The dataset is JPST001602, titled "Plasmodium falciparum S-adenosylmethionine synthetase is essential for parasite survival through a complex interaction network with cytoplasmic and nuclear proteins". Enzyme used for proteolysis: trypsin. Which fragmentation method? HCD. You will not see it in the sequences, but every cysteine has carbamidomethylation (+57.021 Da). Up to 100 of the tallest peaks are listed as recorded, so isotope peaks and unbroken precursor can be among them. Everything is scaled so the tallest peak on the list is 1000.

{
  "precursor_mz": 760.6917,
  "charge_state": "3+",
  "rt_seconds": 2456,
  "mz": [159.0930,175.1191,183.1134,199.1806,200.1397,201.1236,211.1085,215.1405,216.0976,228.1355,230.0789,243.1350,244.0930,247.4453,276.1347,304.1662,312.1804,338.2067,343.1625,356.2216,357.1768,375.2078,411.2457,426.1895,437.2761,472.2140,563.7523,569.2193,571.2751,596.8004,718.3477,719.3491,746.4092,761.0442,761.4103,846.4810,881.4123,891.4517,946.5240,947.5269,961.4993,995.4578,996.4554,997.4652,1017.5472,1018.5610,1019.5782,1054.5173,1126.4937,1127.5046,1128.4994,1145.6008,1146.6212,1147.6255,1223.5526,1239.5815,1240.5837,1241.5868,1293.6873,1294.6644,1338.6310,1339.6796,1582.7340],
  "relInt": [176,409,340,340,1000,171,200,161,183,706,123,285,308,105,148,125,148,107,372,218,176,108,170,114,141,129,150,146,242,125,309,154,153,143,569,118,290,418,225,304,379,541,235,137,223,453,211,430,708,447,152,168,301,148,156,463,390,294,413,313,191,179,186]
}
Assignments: {"175.1191": "y1", "200.1397": "a2", "211.1085": "b2-NH3", "216.0976": "int NE-CO", "228.1355": "b2", "230.0789": "int ND", "244.0930": "int NE", "312.1804": "y2", "343.1625": "int NDI", "357.1768": "b3", "411.2457": "y3", "563.7523": "y8(2+)", "569.2193": "b5-NH3", "571.2751": "y4", "718.3477": "y5", "719.3491": "y5 iso1", "881.4123": "y6", "995.4578": "y7", "996.4554": "y7 iso1", "997.4652": "y7 iso2", "1126.4937": "y8", "1127.5046": "y8 iso1", "1128.4994": "y8 iso2", "1239.5815": "y9", "1240.5837": "y9 iso1", "1241.5868": "y9 iso2", "1338.6310": "y10"}
Peptide candidates:
1. INENDINEVLMNYFCVHR	near certain
Modifications: only the fixed ones
Elemental formula: C98H150N28O31S2
Calculated monoisotopic mass: 2279.0463 Da
Error: +3.0 ppm
Explained intensity: 51%
Backbone bonds with an ion: 12 of 17
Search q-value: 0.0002
Stretches of unproven order: I1-N2, N4-E8